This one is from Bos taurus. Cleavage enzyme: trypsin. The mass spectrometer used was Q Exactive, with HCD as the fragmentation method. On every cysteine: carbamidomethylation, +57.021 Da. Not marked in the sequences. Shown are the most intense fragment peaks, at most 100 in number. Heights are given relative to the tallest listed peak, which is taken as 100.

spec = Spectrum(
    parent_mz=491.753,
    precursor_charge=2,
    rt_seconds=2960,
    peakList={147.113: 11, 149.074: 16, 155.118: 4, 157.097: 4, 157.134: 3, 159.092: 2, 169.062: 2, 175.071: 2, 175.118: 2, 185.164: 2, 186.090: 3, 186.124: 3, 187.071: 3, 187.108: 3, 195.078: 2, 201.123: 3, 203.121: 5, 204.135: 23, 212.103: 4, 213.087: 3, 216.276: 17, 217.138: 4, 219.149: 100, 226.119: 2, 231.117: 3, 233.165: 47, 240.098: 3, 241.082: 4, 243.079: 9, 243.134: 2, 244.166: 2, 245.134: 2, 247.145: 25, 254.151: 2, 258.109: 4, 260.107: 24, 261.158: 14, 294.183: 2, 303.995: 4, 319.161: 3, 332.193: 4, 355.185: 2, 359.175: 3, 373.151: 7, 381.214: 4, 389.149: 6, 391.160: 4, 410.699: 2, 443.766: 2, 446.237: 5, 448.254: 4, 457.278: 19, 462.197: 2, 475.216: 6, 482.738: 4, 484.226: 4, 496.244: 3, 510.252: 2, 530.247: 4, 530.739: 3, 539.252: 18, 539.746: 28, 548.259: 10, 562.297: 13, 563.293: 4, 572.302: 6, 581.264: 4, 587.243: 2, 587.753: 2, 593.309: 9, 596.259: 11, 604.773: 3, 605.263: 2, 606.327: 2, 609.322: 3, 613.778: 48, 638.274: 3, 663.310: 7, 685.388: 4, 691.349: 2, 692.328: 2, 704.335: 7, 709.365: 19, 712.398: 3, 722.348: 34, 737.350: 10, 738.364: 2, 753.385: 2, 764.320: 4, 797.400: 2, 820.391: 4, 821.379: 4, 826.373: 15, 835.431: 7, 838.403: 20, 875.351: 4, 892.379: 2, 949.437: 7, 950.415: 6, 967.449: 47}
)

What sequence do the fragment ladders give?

A neutral mass of 981.491 Da follows from the precursor at m/z 491.753 with charge 2+.

y ladder (C-terminus first), start = water + proton (19.018):
y1 147.113: +128.095 = K
y3 332.193: +185.080 = perhaps A + N, or G + Q (order unknown)
y4 446.237: +114.044 = N
y5 593.309: +147.072 = F
y7 835.431: +242.122 = perhaps E + L/I, or K + N (order unknown)
Step from the final y ion to the whole peptide (MH+): 147.07 = F

b series, N-terminal residue first, counted from a proton (1.007):
b2 261.158: +260.151 = perhaps F + L/I (order unknown)
b(n) 722.348: +461.190 = a gap that this step does not resolve
Last b ion to MH+ minus water: 242.14 = perhaps E + L/I, or K + N (order unknown)

Across the two ladders, b 261.158 to the complement of y 835.431: 113.08 = L/I
Across the two ladders, b 261.158 to the complement of y 593.309: 129.04 = E
Across the two ladders, b 722.348 to the complement of y 332.193: 71.03 = A
Across the two ladders, b 722.348 to the complement of y 147.113: 114.05 = N

We match the spectrum to FIEFNANK, calculated mass 981.492 Da. Caveat: nothing in these steps tells L from I.

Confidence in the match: near certain
Assignments: 147.113 y1, 233.165 a2, 261.158 b2, 332.193 y3, 446.237 y4, 593.309 y5, 704.335 b6-H2O, 722.348 b6, 835.431 y7
Probably mixed in: FVMQEEFSRDGK, charge 3, m/z 491.57; its peaks: 204.135 y2, 247.145 b2, 319.161 y3, 562.297 y5, 709.365 y6, 838.403 y7, 967.449 y8